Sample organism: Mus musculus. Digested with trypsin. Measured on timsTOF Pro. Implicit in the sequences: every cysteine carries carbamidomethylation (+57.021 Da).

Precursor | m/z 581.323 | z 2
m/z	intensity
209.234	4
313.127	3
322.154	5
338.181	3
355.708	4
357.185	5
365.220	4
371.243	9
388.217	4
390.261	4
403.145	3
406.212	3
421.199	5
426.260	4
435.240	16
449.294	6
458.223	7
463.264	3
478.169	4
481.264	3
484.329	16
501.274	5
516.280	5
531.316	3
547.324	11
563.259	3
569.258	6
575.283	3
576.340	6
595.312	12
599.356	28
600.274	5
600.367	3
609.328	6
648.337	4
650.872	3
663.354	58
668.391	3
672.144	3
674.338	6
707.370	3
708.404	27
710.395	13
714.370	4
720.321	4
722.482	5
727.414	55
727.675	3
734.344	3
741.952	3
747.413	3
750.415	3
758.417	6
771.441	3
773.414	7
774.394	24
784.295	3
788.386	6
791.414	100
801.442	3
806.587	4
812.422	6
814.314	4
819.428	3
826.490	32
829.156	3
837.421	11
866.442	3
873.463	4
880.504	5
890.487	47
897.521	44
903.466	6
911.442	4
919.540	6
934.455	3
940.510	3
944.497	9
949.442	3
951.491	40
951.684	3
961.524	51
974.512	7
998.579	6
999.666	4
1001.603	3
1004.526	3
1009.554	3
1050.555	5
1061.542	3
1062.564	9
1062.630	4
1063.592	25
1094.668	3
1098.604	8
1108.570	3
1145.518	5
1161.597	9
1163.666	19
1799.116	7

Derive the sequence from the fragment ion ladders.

Precursor m/z 581.323 at 2+ works out to 1160.631 Da neutral mass.

Reading from the C-terminal end, the y series starts at water plus a proton (19.018):
y2 322.154: +303.136 = perhaps M(+15.99) + R (order unknown)
y3 435.240: +113.086 = L/I
y5 663.354: +228.114 = perhaps D + L/I, or E + V (order unknown)
y6 791.414: +128.060 = Q
y7 890.487: +99.073 = V
y8 961.524: +71.037 = A
y9 1062.564: +101.040 = T
Beyond the last y ion, up to the whole peptide (MH+): 99.07 = V

That gives VTAVQ<228.114>L<303.136>; these steps do not settle the rest. Read L as L or I.

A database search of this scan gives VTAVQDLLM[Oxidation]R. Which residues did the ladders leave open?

Gap 228.114 -> DL (228.111)
Gap 303.136 -> M[Oxidation]R (303.137)
Peptide mass: 1160.622 Da (calculated).

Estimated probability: 99%
Identified fragments: 322.154: y2; 435.240: y3; 663.354: y5; 791.414: y6; 890.487: y7; 961.524: y8; 481.264: y8++; 1062.564: y9; 727.414: b7; 371.243: y3-CH4SO; 484.329: y4-CH4SO; 599.356: y5-CH4SO; 773.414: y6-H2O; 774.394: y6-NH3; 826.490: y7-CH4SO; 873.463: y7-NH3; 897.521: y8-CH4SO; 944.497: y8-NH3